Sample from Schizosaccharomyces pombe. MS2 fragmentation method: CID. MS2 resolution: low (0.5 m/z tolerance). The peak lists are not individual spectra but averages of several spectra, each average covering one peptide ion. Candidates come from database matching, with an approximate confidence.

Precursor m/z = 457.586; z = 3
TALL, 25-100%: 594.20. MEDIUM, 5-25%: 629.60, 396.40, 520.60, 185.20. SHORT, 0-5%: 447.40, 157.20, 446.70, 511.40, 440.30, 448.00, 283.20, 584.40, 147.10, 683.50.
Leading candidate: LAFEQVVHASAAK
ID confidence: 99%
Molecular formula: C62H99N17O18
Intensity explained: 94%
Protein match: UPF0674 endoplasmic reticulum membrane protein C2G5.01 (SPBC2G5.01, O94280)
Location: 323-335
Peaks accounted for: 447.40: y5; 584.40: y6; 683.50: y7; 520.60: y10++; 594.20: y11++; 396.40: y11+++; 629.60: y12++; 185.20: b2; 511.40: y10-H2O++; 157.20: a2